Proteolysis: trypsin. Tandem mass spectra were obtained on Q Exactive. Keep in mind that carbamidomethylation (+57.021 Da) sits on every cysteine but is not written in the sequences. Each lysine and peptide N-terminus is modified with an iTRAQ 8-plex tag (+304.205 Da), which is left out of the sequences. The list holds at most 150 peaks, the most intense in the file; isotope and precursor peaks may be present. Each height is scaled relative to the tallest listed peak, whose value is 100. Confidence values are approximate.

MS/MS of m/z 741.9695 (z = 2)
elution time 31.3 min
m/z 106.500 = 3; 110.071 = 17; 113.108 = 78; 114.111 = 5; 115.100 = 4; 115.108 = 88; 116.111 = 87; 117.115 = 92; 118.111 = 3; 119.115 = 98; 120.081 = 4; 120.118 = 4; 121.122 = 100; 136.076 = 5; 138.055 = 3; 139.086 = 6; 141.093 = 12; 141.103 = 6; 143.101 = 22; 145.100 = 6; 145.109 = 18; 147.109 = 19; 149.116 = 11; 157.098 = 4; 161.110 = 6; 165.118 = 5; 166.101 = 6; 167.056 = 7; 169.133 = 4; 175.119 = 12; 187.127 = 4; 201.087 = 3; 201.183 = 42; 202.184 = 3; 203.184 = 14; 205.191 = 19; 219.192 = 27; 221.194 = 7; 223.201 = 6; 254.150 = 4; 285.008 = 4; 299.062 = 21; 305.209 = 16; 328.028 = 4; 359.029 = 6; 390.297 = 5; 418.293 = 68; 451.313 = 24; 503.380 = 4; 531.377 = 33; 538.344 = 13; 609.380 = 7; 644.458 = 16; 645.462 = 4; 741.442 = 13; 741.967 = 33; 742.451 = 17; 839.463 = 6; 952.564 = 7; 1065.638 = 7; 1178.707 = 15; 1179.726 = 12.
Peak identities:
451.313	y1 +K
538.344	y2 +S
609.380	y3 +A
839.463	y5 +TE
1065.638	y7 +IL
418.293	b1 +L
531.377	b2 +I
644.458	b3 +L
390.297	a1
503.380	a2
741.967	precursor²⁺
305.209	intact tag
113.108	reporter
114.111	reporter
115.108	reporter
116.111	reporter
117.115	reporter
118.111	reporter
119.115	reporter
120.118	reporter
121.122	reporter
645.462	b3 13C
Best candidate: LILTEASK, probability 50%; IILTEASK, probability 50%
I/L variants: identical fragment masses.
Precursor neutral mass: 1481.924 Da